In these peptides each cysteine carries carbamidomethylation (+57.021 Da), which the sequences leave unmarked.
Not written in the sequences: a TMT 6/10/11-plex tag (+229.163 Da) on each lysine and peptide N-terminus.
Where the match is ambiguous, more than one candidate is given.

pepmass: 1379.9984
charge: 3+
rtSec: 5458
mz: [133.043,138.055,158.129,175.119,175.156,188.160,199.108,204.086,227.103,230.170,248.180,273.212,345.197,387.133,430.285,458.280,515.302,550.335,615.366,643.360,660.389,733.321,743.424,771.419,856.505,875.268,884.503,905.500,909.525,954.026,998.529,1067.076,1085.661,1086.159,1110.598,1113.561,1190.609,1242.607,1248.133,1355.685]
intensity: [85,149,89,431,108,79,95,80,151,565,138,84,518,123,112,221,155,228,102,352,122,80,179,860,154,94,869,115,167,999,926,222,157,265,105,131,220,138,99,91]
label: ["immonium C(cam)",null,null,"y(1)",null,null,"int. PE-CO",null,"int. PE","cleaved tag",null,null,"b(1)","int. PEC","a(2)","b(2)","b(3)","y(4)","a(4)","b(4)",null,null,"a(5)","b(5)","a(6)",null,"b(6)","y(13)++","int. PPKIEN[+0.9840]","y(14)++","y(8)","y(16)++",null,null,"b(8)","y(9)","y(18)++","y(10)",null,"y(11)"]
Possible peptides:
1. DIGQQLPECEEDDSCPEPPKIEN[+0.9840]GYVEYLVR - high
Chemical formula: C173[13C]8H279N41[15N]2O63S2 | Calculated monoisotopic mass: 4136.9600 Da | Intensity explained: 84% | Source protein: Haptoglobin (HP, Q2TBU0) | Species: Bos taurus | Residues the ladder does not order: P7-E8, C9-D13, S14-C15, P16-E17, P19-K20, G24-E27, Y28-V30

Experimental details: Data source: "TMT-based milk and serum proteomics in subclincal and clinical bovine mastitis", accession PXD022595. Species of origin: Bos taurus. Sample conditions: material: serum. Enzymatic digestion was performed using trypsin. Which instrument? Q Exactive.